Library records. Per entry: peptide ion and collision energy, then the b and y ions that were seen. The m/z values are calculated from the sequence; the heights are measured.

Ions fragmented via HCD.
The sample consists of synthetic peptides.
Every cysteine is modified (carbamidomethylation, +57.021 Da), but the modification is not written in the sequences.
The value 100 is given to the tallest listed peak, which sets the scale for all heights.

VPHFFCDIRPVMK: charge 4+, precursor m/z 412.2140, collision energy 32
pic 147.113 intensité 44 (y1)
pic 189.114 intensité 2 (y3²⁺)
pic 197.128 intensité 5 (b2)
pic 278.153 intensité 21 (y2)
pic 315.691 intensité 2 (y5²⁺)
pic 334.187 intensité 9 (b3)
pic 372.233 intensité 100 (y6²⁺)
pic 377.222 intensité 1 (y3)
pic 429.747 intensité 11 (y7²⁺)
pic 474.274 intensité 13 (y4)
pic 481.256 intensité 6 (b4)
pic 483.909 intensité 43 (y11³⁺)
pic 509.762 intensité 19 (y8²⁺)
pic 516.260 intensité 23 (y12³⁺)
pic 583.296 intensité 23 (y9²⁺)
pic 586.787 intensité 23 (b9²⁺)
pic 628.324 intensité 2 (b5)
pic 630.376 intensité 10 (y5)
pic 635.313 intensité 22 (b10²⁺)
pic 656.831 intensité 44 (y10²⁺)
pic 725.360 intensité 23 (y11²⁺)
pic 743.460 intensité 22 (y6)
pic 858.487 intensité 13 (y7)
pic 1018.517 intensité 20 (y8)
pic 1165.586 intensité 9 (y9)
pic 1172.567 intensité 1 (b9)
pic 1312.654 intensité 4 (y10)

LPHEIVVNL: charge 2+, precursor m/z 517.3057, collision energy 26
pic 132.102 intensité 31 (y1)
pic 211.144 intensité 1 (b2)
pic 246.145 intensité 74 (y2)
pic 345.213 intensité 14 (y3)
pic 348.203 intensité 3 (b3)
pic 394.737 intensité 7 (b7²⁺)
pic 444.282 intensité 2 (y4)
pic 451.758 intensité 14 (b8²⁺)
pic 477.246 intensité 17 (b4)
pic 590.330 intensité 26 (b5)
pic 689.398 intensité 100 (b6)
pic 788.466 intensité 95 (b7)
pic 902.509 intensité 56 (b8)
pic 920.520 intensité 3 (y8)

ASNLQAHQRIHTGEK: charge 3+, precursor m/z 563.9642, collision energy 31
pic 147.113 intensité 16 (y1)
pic 159.076 intensité 25 (b2)
pic 273.119 intensité 26 (b3)
pic 276.155 intensité 2 (y2)
pic 333.177 intensité 7 (y3)
pic 386.203 intensité 9 (b4)
pic 420.738 intensité 2 (y7²⁺)
pic 434.225 intensité 11 (y4)
pic 484.767 intensité 14 (y8²⁺)
pic 503.762 intensité 2 (b9²⁺)
pic 514.262 intensité 3 (b5)
pic 553.297 intensité 34 (y9²⁺)
pic 571.283 intensité 12 (y5)
pic 585.299 intensité 3 (b6)
pic 588.815 intensité 67 (y10²⁺)
pic 628.834 intensité 5 (b11²⁺)
pic 652.845 intensité 93 (y11²⁺)
pic 679.358 intensité 2 (b12²⁺)
pic 684.367 intensité 3 (y6)
pic 709.387 intensité 77 (y12²⁺)
pic 722.358 intensité 4 (b7)
pic 766.408 intensité 100 (y13²⁺)
pic 772.390 intensité 25 (b14²⁺)
pic 809.924 intensité 38 (y14²⁺)
pic 840.469 intensité 2 (y7)
pic 968.527 intensité 4 (y8)
pic 1105.586 intensité 3 (y9)

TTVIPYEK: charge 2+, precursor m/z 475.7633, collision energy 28
pic 147.113 intensité 10 (y1)
pic 203.103 intensité 24 (b2)
pic 268.639 intensité 1 (y4²⁺)
pic 276.155 intensité 7 (y2)
pic 302.171 intensité 6 (b3)
pic 415.255 intensité 2 (b4)
pic 439.219 intensité 5 (y3)
pic 536.271 intensité 100 (y4)
pic 649.356 intensité 38 (y5)
pic 748.424 intensité 44 (y6)
pic 849.472 intensité 7 (y7)

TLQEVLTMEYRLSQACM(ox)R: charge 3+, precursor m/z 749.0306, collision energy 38
pic 175.119 intensité 63 (y1)
pic 215.139 intensité 100 (b2)
pic 343.198 intensité 29 (b3)
pic 472.240 intensité 27 (b4)
pic 519.253 intensité 5 (y8²⁺)
pic 571.309 intensité 10 (b5)
pic 600.784 intensité 22 (y9²⁺)
pic 665.306 intensité 15 (y10²⁺)
pic 730.826 intensité 34 (y11²⁺)
pic 768.313 intensité 10 (y6)
pic 781.350 intensité 44 (y12²⁺)
pic 837.892 intensité 51 (y13²⁺)
pic 846.935 intensité 5 (b14²⁺)
pic 881.397 intensité 10 (y7)
pic 887.426 intensité 34 (y14²⁺)
pic 951.947 intensité 29 (y15²⁺)
pic 1015.976 intensité 24 (y16²⁺)

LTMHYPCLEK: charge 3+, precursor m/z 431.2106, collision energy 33
pic 147.113 intensité 40 (y1)
pic 215.139 intensité 24 (b2)
pic 276.155 intensité 10 (y2)
pic 323.665 intensité 4 (y5²⁺)
pic 372.181 intensité 3 (b6²⁺)
pic 389.239 intensité 14 (y3)
pic 473.726 intensité 58 (y7²⁺)
pic 483.238 intensité 4 (b4)
pic 539.246 intensité 12 (y8²⁺)
pic 549.270 intensité 14 (y4)
pic 589.770 intensité 12 (y9²⁺)
pic 646.323 intensité 100 (y5)
pic 809.386 intensité 52 (y6)
pic 903.385 intensité 3 (b7)
pic 946.445 intensité 15 (y7)

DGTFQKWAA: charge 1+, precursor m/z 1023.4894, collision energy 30
pic 274.103 intensité 74 (b3)
pic 347.171 intensité 6 (y3)
pic 421.172 intensité 31 (b4)
pic 475.266 intensité 58 (y4)
pic 549.230 intensité 46 (b5)
pic 603.325 intensité 10 (y5)
pic 677.325 intensité 16 (b6)
pic 750.393 intensité 6 (y6)
pic 863.405 intensité 100 (b7)
pic 908.462 intensité 8 (y8)
pic 934.442 intensité 48 (b8)

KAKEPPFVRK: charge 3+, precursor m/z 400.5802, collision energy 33
pic 147.113 intensité 7 (y1)
pic 200.139 intensité 19 (b2)
pic 277.668 intensité 9 (b5²⁺)
pic 303.214 intensité 6 (y2)
pic 323.705 intensité 22 (y5²⁺)
pic 328.234 intensité 4 (b3)
pic 372.232 intensité 33 (y6²⁺)
pic 402.282 intensité 32 (y3)
pic 457.277 intensité 5 (b4)
pic 536.319 intensité 9 (y9²⁺)
pic 549.351 intensité 73 (y4)
pic 554.330 intensité 6 (b5)
pic 646.404 intensité 100 (y5)
pic 743.456 intensité 47 (y6)
pic 872.499 intensité 11 (y7)

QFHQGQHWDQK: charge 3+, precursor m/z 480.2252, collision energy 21
pic 147.113 intensité 4 (y1)
pic 275.171 intensité 63 (y2)
pic 276.134 intensité 4 (b2)
pic 357.172 intensité 7 (y5²⁺)
pic 413.193 intensité 4 (b3)
pic 432.199 intensité 4 (b7²⁺)
pic 449.712 intensité 7 (y7²⁺)
pic 513.741 intensité 11 (y8²⁺)
pic 576.278 intensité 11 (y4)
pic 582.271 intensité 44 (y9²⁺)
pic 582.752 intensité 100 (b9²⁺)
pic 646.781 intensité 7 (b10²⁺)
pic 655.805 intensité 11 (y10²⁺)
pic 713.337 intensité 4 (y5)